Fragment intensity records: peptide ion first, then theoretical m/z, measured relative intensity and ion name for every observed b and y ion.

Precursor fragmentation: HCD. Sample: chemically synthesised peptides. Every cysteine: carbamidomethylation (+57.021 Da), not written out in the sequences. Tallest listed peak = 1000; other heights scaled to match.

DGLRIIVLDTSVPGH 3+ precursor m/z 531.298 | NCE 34
155.579  5 [y3++]
156.077  311 [y1+]
173.056  5 [b2+]
205.113  3 [y4++]
213.098  100 [y2+]
221.624  4 [b4++]
248.629  1 [y5++]
278.166  13 [b5++]
286.140  5 [b3+]
299.153  10 [y6++]
310.151  1000 [y3+]
334.708  32 [b6++]
384.242  20 [b7++]
409.219  85 [y4+]
440.784  5 [b8++]
442.241  48 [b4+]
496.251  50 [y5+]
519.285  1 [y10++]
548.822  4 [b10++]
555.325  113 [b5+]
597.299  40 [y6+]
668.409  250 [b6+]
712.326  44 [y7+]
767.477  295 [b7+]
825.410  9 [y8+]
880.561  52 [b8+]
995.588  62 [b9+]
1096.636  2 [b10+]
1183.668  4 [b11+]

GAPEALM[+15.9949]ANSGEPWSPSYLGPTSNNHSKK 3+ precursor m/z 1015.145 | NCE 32
129.066  37 [b2+]
147.113  36 [y1+]
226.119  72 [b3+]
275.208  54 [y2+]
355.161  98 [b4+]
362.240  124 [y3+]
426.198  241 [b5+]
458.236  26 [y8++]
499.299  111 [y4+]
506.762  195 [y9++]
535.273  366 [y10++]
539.282  150 [b6+]
591.815  125 [y11++]
613.342  75 [y5+]
673.347  83 [y12++]
686.318  97 [b7+]
727.385  86 [y6+]
757.355  97 [b8+]
765.389  444 [y14++]
808.905  222 [y15++]
814.417  166 [y7+]
871.398  27 [b9+]
901.945  24 [y16++]
915.464  70 [y8+]
950.471  523 [y17++]
958.430  29 [b10+]
1012.517  471 [y9+]
1014.992  57 [y18++]
1043.503  68 [y19++]
1069.538  1000 [y10+]
1087.019  48 [y20++]
1144.041  105 [y21++]
1179.559  107 [y22++]
1182.623  356 [y11+]
1253.077  100 [y23++]
1309.619  61 [y24++]
1345.137  45 [y25++]
1345.686  194 [y12+]
1432.718  85 [y13+]
1514.658  31 [b15+]
1529.771  463 [y14+]
1616.803  157 [y15+]
1899.935  64 [y17+]

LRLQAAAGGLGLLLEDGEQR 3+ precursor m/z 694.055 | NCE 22
175.119  57 [y1+]
270.192  14 [b2+]
303.178  96 [y2+]
362.727  9 [b7++]
367.159  10 [y6++]
391.238  10 [b8++]
419.748  61 [b9++]
423.701  113 [y7++]
432.220  66 [y3+]
476.290  95 [b10++]
480.243  179 [y8++]
489.242  234 [y4+]
504.801  431 [b11++]
511.335  33 [b4+]
536.785  64 [y9++]
561.343  1000 [b12++]
565.296  81 [y10++]
582.372  103 [b5+]
604.269  424 [y5+]
617.885  990 [b13++]
621.838  20 [y11++]
650.349  14 [y12++]
653.409  38 [b6+]
674.427  405 [b14++]
678.859  18 [y13++]
714.378  14 [y14++]
724.446  61 [b7+]
733.311  945 [y6+]
738.948  204 [b15++]
781.468  19 [b8+]
796.462  113 [b16++]
824.973  33 [b17++]
838.489  118 [b9+]
846.395  896 [y7+]
889.494  46 [b18++]
951.573  111 [b10+]
953.523  32 [b19++]
959.479  369 [y8+]
1008.595  213 [b11+]
1072.563  44 [y9+]
1121.679  203 [b12+]
1129.585  98 [y10+]
1234.763  71 [b13+]
1356.712  8 [y13+]